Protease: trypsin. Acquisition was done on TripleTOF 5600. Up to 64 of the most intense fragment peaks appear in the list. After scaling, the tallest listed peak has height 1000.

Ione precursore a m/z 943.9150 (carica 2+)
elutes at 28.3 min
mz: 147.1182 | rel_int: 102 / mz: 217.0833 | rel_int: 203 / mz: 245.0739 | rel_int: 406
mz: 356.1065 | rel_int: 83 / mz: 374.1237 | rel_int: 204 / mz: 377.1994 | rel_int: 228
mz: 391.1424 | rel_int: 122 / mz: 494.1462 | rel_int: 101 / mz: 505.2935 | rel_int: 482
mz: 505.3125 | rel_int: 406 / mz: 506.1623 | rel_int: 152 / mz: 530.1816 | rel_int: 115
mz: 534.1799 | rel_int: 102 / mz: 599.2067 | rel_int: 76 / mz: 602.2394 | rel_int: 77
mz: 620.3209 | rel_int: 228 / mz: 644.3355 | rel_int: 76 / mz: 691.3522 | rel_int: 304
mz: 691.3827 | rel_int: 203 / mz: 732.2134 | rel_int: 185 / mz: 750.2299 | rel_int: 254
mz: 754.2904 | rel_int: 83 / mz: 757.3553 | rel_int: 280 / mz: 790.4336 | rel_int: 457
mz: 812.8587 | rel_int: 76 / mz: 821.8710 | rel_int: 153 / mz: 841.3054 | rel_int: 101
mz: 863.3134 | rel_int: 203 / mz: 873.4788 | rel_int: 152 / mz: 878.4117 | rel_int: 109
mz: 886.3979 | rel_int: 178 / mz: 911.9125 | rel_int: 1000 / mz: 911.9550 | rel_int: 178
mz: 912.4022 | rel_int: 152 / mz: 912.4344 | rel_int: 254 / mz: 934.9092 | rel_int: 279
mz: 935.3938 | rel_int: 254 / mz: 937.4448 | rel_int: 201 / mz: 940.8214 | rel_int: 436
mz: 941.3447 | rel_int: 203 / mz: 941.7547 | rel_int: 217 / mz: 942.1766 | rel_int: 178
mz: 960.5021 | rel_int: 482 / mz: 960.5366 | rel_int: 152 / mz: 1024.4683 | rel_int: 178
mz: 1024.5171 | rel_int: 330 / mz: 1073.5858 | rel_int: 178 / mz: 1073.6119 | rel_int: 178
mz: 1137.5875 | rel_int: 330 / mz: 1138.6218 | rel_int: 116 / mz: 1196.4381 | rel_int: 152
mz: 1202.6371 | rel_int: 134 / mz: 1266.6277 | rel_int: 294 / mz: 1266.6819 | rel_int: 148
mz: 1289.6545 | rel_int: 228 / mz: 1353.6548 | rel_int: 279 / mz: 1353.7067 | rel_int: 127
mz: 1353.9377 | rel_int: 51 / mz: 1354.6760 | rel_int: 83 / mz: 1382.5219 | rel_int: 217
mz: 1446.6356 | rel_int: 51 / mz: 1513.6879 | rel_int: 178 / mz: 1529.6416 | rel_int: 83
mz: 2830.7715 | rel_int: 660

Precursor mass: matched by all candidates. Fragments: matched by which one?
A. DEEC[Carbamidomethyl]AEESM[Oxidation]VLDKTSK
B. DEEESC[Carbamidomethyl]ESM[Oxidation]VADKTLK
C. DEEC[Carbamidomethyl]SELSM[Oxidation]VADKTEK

Choose C, DEEC[Carbamidomethyl]SELSM[Oxidation]VADKTEK. Matched ions (b and y): 8 for A, 8 for B and 19 for C.

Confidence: almost certain, 99%
Annotation: y_3 = 377.1994, y_4 = 505.2935, y_5 = 620.3209, y_6 = 691.3522, y_7 = 790.4336, y_9 = 1024.5171, y_10 = 1137.5875, y_11 = 1266.6277, y_12 = 1353.6548, y_13 = 1513.6879, y_13^2 = 757.3553, y_14^2 = 821.8710, y_15^2 = 886.3979, b_2 = 245.0739, b_3 = 374.1237, b_6 = 750.2299, b_7 = 863.3134, b_10 = 1196.4381, b_12 = 1382.5219, y_9-CH4SO = 960.5021, y_10-CH4SO = 1073.5858, y_11-CH4SO = 1202.6371, y_12-CH4SO = 1289.6545, y_14-H2O^2 = 812.8587, b_3-H2O = 356.1065, b_6-H2O = 732.2134, a_2 = 217.0833, p-CH4SO^2 = 911.9125, p-H2O^2 = 934.9092, p-NH3^2 = 935.3938